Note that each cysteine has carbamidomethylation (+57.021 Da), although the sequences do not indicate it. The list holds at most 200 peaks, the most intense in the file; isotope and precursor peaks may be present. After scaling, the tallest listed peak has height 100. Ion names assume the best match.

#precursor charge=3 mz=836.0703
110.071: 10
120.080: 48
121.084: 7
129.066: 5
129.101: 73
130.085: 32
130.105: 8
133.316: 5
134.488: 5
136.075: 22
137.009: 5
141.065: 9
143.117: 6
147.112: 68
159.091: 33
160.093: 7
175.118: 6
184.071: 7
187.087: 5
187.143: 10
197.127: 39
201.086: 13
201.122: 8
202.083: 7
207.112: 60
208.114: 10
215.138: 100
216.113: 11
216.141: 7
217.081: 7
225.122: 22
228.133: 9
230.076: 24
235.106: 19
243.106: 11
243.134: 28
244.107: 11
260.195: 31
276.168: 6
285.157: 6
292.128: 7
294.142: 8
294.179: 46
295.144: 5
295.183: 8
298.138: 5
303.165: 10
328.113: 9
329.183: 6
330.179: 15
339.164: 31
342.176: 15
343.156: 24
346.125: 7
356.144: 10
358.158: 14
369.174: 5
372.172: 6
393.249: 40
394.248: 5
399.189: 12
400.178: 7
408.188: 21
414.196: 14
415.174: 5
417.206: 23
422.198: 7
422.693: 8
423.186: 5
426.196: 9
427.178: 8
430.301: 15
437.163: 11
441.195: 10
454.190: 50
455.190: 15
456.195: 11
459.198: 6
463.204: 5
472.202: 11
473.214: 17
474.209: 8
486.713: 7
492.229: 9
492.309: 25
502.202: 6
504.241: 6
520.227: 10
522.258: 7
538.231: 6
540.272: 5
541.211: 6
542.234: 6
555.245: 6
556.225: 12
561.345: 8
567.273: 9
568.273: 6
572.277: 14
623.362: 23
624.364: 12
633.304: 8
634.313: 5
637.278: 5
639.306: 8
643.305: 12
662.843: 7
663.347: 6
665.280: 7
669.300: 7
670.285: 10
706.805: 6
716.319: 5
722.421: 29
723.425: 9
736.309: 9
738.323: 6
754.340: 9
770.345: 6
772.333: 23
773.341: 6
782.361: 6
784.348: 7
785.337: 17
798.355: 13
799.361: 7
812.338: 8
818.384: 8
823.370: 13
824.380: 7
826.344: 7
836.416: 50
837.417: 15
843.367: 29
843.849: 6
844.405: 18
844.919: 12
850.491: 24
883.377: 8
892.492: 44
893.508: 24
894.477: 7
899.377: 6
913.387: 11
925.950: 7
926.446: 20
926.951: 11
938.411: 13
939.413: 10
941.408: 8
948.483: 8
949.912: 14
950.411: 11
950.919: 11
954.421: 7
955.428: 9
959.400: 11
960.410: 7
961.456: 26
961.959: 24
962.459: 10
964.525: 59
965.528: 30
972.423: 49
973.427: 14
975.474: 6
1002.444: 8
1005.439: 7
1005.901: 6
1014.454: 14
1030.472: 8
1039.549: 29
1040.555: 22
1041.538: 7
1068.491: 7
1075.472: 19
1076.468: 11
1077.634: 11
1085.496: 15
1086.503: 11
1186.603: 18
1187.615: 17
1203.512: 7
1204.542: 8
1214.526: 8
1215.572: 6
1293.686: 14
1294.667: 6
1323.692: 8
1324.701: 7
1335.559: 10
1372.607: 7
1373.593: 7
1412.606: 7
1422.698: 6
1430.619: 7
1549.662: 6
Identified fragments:
147.112  y1 +K
260.195  y2 +L
187.143  y3++ +I
430.301  y4 +G
561.345  y5 +M
892.492  y8 +PSF
1039.549  y9 +F
1323.692  y11 +HF
844.405  y14++ +SYN
925.950  y15++ +Y
961.456  y16++ +A
243.134  b2 +EL
472.202  b4 +ND
129.101  y1-H2O
130.085  y1-NH3
225.122  b2-H2O
339.164  b3-H2O
454.190  b4-H2O
567.273  b5-H2O
639.306  b6-NH3
215.138  a2
329.183  a3
414.196  int. NDLA
502.202  int. SYNH
633.304  int. PSFMGI
110.071  imm H
120.080  imm F
136.075  imm Y
121.084  imm F isotope
130.105  y1-H2O isotope
216.141  a2 isotope
455.190  b4-H2O isotope
568.273  b5-H2O isotope
634.313  int. PSFMGI isotope
961.959  y16++ isotope
962.459  y16++ 2nd isotope
1040.555  y9 isotope
1324.701  y11 isotope
Possible identities:
* ELNDLAYSYNHFFPSFMGILK, probability 99%
PTMs: none
Elemental formula: C119H168N26O32S
Theoretical neutral mass: 2505.2039 Da
Mass error: -5.9 ppm
Intensity explained: 31%
Bond coverage: 13 of 20
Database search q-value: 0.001
Neutral mass: 2505.189 Da
Order not fixed by the main ion series: E1-L2, N3-D4, S8-N10, H11-F12, P14-F16

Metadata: Enzymatic digestion was performed using trypsin. Recorded with HCD fragmentation (instrument: Orbitrap Exploris 480).